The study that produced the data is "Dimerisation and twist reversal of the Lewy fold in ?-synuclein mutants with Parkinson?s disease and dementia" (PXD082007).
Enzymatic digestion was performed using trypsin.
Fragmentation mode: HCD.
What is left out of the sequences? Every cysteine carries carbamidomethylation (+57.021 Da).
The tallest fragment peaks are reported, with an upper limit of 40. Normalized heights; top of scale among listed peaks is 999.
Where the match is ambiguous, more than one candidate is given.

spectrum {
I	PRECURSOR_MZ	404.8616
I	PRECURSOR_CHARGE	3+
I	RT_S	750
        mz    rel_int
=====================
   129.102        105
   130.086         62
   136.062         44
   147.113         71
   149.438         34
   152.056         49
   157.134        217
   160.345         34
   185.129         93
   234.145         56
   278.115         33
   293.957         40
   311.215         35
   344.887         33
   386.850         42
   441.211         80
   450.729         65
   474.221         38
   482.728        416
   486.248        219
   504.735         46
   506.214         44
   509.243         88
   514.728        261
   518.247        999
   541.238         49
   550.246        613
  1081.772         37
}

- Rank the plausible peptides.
  1) LAM[Oxidation]TREM[Oxidation]NSK (99%)

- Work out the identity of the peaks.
  y(1)-H2O	129.102
y(1)-NH3	130.086
y(1)	147.113
a(2)	157.134
b(2)	185.129
y(2)	234.145
y(7)++	441.211
y(8)-CH4SO++	482.728
y(8)-NH3++	506.214
y(8)++	514.728
y(9)-CH4SO++	518.247
y(9)-H2O++	541.238
y(9)++	550.246

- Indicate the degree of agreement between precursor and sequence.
  Expected m/z 404.8619; deviation -0.7 ppm.

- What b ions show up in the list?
  b2.

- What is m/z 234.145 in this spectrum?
  m/z 234.145 is due to y(2), that is, the last 2 residues (SK), charge 1+.

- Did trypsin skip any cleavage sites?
  Yes; the enzyme missed 1, after R5.